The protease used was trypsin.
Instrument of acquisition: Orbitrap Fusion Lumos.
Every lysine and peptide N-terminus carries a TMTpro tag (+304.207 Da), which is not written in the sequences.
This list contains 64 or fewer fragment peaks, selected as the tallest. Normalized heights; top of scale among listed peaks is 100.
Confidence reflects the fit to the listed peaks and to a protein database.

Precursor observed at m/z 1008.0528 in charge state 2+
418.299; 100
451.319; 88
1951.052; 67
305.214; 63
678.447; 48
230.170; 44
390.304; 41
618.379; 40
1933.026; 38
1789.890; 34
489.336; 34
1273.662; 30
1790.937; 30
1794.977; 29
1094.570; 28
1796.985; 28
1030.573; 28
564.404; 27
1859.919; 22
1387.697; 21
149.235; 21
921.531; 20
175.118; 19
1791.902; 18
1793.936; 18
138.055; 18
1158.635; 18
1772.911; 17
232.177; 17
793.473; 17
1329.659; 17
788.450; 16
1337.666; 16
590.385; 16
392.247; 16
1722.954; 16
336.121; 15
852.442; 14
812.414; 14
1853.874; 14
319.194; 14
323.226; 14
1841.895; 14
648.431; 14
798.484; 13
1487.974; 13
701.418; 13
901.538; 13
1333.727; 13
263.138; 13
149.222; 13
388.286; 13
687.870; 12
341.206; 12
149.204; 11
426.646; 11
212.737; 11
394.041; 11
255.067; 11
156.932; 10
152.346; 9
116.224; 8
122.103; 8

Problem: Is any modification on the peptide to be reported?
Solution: Yes, it has oxidation on M4.

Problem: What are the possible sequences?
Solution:
#1 LAEM[+15.9949]SLEQDNIK [very strong, 99%]

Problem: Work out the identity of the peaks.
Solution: 305.214 tag ion, 390.304 a1, 418.299 b1, 451.319 y1, 489.336 b2, 564.404 y2, 590.385 a3, 618.379 b3, 678.447 y3, 701.418 b4-CH4SO, 788.450 b5-CH4SO, 793.473 y4, 852.442 b5, 921.531 y5, 1030.573 b7-CH4SO, 1094.570 b7, 1158.635 b8-CH4SO, 1273.662 b9-CH4SO, 1333.727 y9-CH4SO, 1337.666 b9, 1387.697 b10-CH4SO